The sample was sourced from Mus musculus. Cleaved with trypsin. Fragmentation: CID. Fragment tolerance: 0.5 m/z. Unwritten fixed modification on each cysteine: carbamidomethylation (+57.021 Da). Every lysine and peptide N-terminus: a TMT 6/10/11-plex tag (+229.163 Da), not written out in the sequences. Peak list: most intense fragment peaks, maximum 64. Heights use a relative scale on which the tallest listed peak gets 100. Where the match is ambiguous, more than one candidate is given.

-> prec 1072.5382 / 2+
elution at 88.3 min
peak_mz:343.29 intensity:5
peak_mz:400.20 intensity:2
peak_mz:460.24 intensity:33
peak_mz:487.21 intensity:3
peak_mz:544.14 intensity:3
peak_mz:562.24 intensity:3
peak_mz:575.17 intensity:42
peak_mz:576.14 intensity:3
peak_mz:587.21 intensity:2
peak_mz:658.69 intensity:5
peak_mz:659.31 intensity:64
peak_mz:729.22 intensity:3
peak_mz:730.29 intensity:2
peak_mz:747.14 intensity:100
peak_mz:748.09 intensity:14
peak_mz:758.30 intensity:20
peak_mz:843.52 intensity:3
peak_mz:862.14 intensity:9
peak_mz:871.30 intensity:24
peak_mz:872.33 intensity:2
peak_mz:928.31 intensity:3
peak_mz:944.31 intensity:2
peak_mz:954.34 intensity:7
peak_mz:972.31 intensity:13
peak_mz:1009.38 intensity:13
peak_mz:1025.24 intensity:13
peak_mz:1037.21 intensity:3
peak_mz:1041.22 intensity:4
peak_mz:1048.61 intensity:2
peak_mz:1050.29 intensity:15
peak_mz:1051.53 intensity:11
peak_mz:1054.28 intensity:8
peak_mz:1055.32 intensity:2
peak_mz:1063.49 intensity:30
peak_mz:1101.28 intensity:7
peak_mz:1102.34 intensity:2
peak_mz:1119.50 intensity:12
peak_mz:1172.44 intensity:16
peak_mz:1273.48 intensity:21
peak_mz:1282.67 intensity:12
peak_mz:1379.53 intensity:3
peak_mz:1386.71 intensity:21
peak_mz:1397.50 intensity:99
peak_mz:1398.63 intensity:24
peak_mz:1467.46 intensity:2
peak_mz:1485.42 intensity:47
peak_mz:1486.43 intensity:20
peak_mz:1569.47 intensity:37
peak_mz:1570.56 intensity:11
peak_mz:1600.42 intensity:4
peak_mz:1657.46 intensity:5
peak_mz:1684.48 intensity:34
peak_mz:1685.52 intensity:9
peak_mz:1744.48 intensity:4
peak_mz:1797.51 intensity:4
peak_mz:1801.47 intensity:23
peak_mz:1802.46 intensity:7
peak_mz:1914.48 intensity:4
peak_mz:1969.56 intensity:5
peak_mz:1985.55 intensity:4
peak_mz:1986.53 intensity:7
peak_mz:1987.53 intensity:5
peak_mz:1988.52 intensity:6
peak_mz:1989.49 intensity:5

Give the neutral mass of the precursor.
M = (m/z − 1.00728) × 2 = 2143.062 Da.

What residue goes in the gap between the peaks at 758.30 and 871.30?
Measured gap 113.00 versus residue mass 113.08: a match to leucine or isoleucine (L/I).

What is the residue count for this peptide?
Residue count: 18.

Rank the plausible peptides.
1) IGSGDVLTFYDGDDLTAR: 0.99

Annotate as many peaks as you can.
y7+ (747.14), b11+ (1397.50), b5+ (659.31), y13+ (1485.42), y5+ (575.17), b13+ (1569.47), b14+ (1684.48), y4+ (460.24), precursor-H2O++ (1063.49), b7+ (871.30), b11+ isotope (1398.63), y17+ (1801.47), y11+ (1273.48), y12+ (1386.71), y13+ isotope (1486.43), b6+ (758.30), y10+ (1172.44), y7+ isotope (748.09), b8+ (972.31), y9+ (1025.24), b9+ (1119.50), b10+ (1282.67), b13+ isotope (1570.56), b14+ isotope (1685.52), y8+ (862.14), y17+ isotope (1802.46), b8-H2O+ (954.34), b9-H2O+ (1101.28), y15+ (1657.46), b1+ (343.29), y16+ (1744.48), b15+ (1797.51), y14+ (1600.42), y5+ isotope (576.14), a7+ (843.52), b3+ (487.21), b11-H2O+ (1379.53), y7-H2O+ (729.22), b4+ (544.14), a8+ (944.31), y13-H2O+ (1467.46), b2+ (400.20), b7+ isotope (872.33), b9-H2O+ isotope (1102.34)